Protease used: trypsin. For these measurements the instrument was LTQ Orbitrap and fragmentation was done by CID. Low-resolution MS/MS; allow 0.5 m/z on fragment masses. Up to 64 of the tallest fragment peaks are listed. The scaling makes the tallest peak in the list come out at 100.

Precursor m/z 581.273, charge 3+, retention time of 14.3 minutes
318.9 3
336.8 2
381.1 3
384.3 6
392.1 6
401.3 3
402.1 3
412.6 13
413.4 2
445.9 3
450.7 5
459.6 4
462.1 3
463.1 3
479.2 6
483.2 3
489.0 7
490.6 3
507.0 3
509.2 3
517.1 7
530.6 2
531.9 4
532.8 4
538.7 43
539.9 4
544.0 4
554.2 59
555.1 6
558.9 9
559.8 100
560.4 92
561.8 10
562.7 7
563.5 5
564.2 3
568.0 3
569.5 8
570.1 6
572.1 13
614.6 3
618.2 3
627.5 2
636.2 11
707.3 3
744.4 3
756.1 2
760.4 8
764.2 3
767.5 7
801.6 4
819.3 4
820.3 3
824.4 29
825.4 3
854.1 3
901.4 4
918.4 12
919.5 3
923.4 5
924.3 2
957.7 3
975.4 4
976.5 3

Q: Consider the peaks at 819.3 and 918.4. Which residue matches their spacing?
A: Spacing 99.1 -> valine (V), residue mass 99.1.

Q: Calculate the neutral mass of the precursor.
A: Result 1740.797 Da; calc: (m/z − 1.00728) × 3.

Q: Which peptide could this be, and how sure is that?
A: ELRDM(ox)TGVGMM(ox)DAKR, 90% / ELRDM(ox)TGVGM(ox)MDAKR, 5%
The peaks do not settle the modification site.

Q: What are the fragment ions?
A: 636.2 (y5); 767.5 (y6); 824.4 (y7); 412.6 (y7^2); 923.4 (y8); 538.7 (y14^3); 819.3 (b7); 918.4 (b8); 975.4 (b9); 554.2 (b10^2); 825.4 (y7 isotope); 919.5 (b8 isotope); 924.3 (y8 isotope)

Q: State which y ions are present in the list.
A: y5, y6, y7, y8 and y14.